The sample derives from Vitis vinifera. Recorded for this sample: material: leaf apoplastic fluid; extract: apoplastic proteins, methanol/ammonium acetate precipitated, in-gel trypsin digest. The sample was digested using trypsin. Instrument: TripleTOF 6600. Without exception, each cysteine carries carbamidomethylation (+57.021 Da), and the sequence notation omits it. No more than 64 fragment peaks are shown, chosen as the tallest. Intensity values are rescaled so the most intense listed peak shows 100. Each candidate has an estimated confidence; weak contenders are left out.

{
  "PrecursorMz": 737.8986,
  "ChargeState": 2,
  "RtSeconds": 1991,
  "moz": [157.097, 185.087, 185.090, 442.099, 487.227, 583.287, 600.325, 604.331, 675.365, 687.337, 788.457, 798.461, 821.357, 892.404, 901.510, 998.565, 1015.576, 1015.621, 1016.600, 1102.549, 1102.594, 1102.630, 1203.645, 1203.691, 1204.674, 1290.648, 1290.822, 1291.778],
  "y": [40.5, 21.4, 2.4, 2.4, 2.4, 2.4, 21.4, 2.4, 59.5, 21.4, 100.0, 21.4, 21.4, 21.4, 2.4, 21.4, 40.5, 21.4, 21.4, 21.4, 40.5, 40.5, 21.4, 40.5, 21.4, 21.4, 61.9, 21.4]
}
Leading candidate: SPSTSNIIALQSTR, high
Mods: none
Calculated mass: 1473.7787 Da
Error: +2.7 ppm
Bond coverage: 8 of 13
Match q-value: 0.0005
Order not fixed by the main ion series: S1-P2, L10-R14
Fragment matches:
157.10  a2
185.09  b2
604.33  y5
675.37  y6
687.34  b7
788.46  y7
901.51  y8
998.57  y9-NH3
1015.58  y9
1102.63  y10
1203.69  y11
1204.67  y11 13C
1290.65  y12